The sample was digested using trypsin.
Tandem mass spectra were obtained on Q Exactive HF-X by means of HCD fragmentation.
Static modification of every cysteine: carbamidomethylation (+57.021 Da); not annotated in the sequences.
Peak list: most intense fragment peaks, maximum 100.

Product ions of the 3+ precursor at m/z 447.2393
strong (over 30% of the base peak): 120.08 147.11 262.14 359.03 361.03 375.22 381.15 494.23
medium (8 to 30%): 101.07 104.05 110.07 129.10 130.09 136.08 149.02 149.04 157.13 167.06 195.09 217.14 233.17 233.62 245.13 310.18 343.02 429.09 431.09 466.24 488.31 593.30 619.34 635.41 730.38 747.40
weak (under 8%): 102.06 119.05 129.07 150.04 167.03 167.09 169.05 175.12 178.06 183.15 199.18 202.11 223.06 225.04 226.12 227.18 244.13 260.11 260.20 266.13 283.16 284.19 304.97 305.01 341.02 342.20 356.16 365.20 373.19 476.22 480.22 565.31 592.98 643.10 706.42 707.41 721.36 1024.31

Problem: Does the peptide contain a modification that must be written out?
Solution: No, none.

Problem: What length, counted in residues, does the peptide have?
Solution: 12 amino acid residues.

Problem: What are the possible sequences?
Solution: GHADIVQMLLDK
Certainty: confident, 99%

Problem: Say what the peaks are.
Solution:
ion	m/z
b5	494.23
b4	381.15
y1	147.11
y2	262.14
y3	375.22
imm. Q	101.07
y6-NH3	730.38
a5	466.24
b2	195.09
y4	488.31
y1-H2O	129.10
y5	619.34
b6	593.30
y1-NH3	130.09
internal ML-CO	217.14
imm. M	104.05
y6	747.40
imm. H	110.07
y5(2+)	310.18
internal ML	245.13
b3	266.13
b7	721.36
internal LL-CO	199.18
internal QM	260.11
internal LLD	342.20
b5-H2O	476.22
y2-H2O	244.13
y6-H2O(2+)	365.20
internal LL	227.18
a6	565.31
a2	167.09

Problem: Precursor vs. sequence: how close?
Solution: -0.4 ppm, based on a calculated m/z of 447.2395.

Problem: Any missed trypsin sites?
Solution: No missed cleavages.